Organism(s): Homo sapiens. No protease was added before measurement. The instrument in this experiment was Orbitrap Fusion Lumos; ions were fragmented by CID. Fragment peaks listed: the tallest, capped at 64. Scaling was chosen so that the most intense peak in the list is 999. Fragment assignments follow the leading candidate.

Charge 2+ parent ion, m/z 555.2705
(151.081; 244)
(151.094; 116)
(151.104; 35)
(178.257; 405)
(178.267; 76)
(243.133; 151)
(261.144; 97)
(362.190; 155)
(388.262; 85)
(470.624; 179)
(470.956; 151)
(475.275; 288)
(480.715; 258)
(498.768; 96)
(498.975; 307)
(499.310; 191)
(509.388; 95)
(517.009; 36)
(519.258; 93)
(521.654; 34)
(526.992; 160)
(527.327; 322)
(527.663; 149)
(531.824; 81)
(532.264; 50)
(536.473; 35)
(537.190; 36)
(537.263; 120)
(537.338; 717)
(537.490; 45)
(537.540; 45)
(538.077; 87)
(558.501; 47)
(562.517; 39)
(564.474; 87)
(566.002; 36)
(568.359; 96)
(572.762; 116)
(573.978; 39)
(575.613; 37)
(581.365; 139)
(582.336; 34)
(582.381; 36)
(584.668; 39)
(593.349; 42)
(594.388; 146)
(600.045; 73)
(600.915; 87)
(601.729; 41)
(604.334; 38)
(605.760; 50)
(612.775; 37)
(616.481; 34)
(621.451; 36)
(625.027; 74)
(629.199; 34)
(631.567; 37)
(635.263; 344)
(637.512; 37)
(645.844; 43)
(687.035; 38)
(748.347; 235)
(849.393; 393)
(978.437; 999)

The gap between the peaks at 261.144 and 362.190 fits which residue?
With a residue mass of 101.048, threonine (T) matches the gap of 101.046.

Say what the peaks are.
261.144 [y2] | 362.190 [y3] | 475.275 [y4] | 635.263 [b5] | 748.347 [b6] | 849.393 [b7] | 978.437 [b8] | 243.133 [y2-H2O]

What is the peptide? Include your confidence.
MPYGWLTEI, 0.95

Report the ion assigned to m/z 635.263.
Peak at m/z 635.263, assigned b5: the first 5 residues (MPYGW), charge 1+.